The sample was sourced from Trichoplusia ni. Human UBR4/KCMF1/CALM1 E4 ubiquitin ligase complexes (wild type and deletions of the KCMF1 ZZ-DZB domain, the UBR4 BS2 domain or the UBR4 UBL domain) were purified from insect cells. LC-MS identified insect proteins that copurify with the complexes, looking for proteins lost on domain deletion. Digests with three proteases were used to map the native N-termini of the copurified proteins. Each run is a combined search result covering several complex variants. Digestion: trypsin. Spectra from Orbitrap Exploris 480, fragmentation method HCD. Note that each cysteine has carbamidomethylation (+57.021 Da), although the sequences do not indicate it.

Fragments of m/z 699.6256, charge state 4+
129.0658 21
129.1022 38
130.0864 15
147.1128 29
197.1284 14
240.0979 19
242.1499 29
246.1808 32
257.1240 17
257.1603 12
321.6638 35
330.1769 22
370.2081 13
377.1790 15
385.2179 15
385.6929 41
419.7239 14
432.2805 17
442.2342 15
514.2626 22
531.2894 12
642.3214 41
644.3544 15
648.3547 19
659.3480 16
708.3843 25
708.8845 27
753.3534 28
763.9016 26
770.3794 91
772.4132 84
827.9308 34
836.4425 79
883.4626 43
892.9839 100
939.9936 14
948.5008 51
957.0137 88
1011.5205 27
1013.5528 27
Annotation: 147.1128 [y1], 246.1808 [y2], 432.2805 [y4], 648.3547 [y6], 644.3544 [y11^2], 708.3843 [y12^2], 772.4132 [y13^2], 836.4425 [y14^2], 892.9839 [y15^2], 957.0137 [y16^2], 1013.5528 [y17^2], 257.1603 [b2], 385.2179 [b3], 514.2626 [b4], 642.3214 [b5], 321.6638 [b5^2], 770.3794 [b6], 385.6929 [b6^2], 883.4626 [b7], 442.2342 [b7^2], 1011.5205 [b8], 129.1022 [y1-18], 130.0864 [y1-17], 763.9016 [y13-17^2], 827.9308 [y14-17^2], 948.5008 [y16-17^2], 753.3534 [b6-17], 377.1790 [b6-17^2], 242.1499 [QI internal], 257.1240 [QQ internal], 370.2081 [QQI internal], 708.8845 [y12^2 isotope]
Candidate: KQQEQQIQLQQQQQRQVSESVVK (near certain, 99%)
Mods: none; Calculated mass: 2794.4686 Da; Error: +1.7 ppm; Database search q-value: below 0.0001; Measured neutral mass: 2794.473 Da; Residues whose order the peaks leave open: K1-Q2, Q13-V17, S18-E19, S20-V21